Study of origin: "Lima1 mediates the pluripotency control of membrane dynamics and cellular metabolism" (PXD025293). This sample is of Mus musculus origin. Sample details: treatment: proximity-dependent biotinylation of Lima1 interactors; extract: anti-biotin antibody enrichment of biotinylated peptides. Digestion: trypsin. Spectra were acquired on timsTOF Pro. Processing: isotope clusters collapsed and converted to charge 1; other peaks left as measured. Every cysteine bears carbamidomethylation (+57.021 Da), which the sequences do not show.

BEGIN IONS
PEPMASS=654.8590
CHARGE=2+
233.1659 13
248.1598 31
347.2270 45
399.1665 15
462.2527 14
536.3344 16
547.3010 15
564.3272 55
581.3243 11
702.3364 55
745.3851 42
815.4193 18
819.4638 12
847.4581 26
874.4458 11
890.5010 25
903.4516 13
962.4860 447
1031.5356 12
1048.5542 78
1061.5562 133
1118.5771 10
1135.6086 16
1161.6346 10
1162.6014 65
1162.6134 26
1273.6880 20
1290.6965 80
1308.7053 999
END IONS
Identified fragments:
y2 248.1598
y3 347.2270
y4 462.2527
y6 745.3851
y8 1048.5542
y9 1161.6346
y9²⁺ 581.3243
b4 564.3272
b6 847.4581
b7 962.4860
b8 1061.5562
b9 1162.6014
y8-NH3 1031.5356
b4-NH3 547.3010
a2 233.1659
a4 536.3344
a6 819.4638
precursor 1308.7053
PWD internal 399.1665
Best hit: FLFRPWDVTK
Estimated probability: 99%
Modified residues: none; Share of listed intensity explained: 88%; Cleavage: one end was not made by the enzyme